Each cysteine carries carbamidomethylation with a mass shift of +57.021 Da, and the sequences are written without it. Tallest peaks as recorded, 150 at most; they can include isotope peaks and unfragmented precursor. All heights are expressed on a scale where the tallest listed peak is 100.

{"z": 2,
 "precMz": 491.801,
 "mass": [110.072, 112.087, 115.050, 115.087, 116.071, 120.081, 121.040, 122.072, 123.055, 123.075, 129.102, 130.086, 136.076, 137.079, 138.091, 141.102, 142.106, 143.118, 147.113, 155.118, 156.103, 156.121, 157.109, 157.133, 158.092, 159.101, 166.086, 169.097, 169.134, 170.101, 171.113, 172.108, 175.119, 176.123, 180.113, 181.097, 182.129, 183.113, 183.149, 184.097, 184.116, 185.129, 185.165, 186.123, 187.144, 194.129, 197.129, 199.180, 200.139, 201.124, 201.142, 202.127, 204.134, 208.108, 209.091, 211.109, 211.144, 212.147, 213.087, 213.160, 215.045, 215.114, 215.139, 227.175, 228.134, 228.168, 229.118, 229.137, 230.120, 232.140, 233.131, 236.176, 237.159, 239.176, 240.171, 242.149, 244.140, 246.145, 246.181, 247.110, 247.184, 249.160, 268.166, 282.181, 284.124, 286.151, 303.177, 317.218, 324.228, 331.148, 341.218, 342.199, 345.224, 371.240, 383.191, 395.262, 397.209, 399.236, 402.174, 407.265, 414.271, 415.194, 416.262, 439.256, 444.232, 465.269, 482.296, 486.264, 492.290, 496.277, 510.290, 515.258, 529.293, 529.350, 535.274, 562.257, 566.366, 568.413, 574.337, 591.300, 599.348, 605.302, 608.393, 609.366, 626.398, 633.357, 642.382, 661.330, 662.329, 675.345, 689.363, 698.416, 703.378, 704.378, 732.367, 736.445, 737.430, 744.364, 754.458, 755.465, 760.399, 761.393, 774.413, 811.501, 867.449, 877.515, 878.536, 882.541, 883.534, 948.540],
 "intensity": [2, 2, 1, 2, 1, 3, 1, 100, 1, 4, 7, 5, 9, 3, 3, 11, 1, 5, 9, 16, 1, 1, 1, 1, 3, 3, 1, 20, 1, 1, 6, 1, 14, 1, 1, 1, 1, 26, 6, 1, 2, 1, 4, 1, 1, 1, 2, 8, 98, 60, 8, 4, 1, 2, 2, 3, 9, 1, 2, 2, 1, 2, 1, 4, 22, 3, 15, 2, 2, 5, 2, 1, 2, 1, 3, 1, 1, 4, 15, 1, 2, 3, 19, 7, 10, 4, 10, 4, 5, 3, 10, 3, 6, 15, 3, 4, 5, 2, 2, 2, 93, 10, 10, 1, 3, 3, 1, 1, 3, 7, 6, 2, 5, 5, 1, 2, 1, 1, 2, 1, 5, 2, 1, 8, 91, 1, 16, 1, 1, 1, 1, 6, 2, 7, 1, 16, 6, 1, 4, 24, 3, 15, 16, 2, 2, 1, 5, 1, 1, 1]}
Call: NLLLDPAVK
Estimated confidence: 0.99
Other contenders: none
Elemental formula: C45H79N11O13; Calculated mass: 981.5859 Da; Explained intensity: 33%; Bonds covered: 7 of 8; Precursor neutral mass: 981.587 Da
Explained peaks: y1-H2O at 129.102 | y1-NH3 at 130.086 | y1 at 147.113 | a2 at 200.139 | a2 isotope at 201.142 | b2-NH3 at 211.109 | b2 at 228.134 | b2 isotope at 229.137 | y2 at 246.181 | y2 isotope at 247.184 | internal PAV at 268.166 | internal DPA at 284.124 | y3 at 317.218 | b3 at 341.218 | internal DPAV at 383.191 | internal LDPA at 397.209 | y4 at 414.271 | internal LLDP at 439.256 | y5 at 529.293 | y6 at 642.382 | y7 at 755.465

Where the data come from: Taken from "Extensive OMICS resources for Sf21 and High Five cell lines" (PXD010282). The study's record names Spodoptera frugiperda and Trichoplusia ni. Conditions of this sample: strain: Sf21; material: cells; extract: tryptic peptides, high pH reversed-phase prefractionated; method: MaxQuant Andromeda peak list, HCD FTMS. The protease used was trypsin. Note that fragments of known charge are reported as if singly charged.